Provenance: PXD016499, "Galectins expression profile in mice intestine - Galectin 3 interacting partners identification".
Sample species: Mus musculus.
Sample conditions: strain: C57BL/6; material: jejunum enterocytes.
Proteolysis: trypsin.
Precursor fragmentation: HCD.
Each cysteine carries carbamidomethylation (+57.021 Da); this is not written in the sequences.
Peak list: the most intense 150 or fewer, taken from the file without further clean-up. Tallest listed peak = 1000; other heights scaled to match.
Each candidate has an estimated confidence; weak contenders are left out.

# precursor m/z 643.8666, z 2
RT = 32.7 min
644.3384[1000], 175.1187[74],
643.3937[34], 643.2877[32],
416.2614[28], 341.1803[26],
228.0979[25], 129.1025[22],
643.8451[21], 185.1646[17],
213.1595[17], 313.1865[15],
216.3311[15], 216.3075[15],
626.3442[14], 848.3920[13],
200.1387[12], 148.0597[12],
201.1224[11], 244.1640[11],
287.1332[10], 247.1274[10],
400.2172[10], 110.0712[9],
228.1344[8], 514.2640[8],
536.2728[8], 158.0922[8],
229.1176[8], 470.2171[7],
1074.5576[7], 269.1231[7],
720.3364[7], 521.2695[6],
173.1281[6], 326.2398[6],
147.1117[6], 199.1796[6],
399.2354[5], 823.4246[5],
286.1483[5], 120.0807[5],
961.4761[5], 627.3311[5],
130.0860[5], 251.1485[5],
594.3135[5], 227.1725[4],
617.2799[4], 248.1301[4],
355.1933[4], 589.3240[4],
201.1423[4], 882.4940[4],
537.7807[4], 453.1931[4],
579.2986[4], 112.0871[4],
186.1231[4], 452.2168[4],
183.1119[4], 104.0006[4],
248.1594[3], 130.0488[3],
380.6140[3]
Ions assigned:
147.1117  y1 +K
720.3364  y6
848.3920  y7 +Q
961.4761  y8 +I
1074.5576  y9 +I
537.7807  y9^2
213.1595  b2 +VI
326.2398  b3 +I
130.0860  y1-NH3
185.1646  a2
112.0871  imm R-NH3
Best hit: VIIIQACRGEK
Conf.: 0.99
Close rivals: none
Protein: Caspase-1 (Casp1, P29452)
Precursor neutral mass: 1285.719 Da
Stretches of unproven order: V1-I2, A6-E10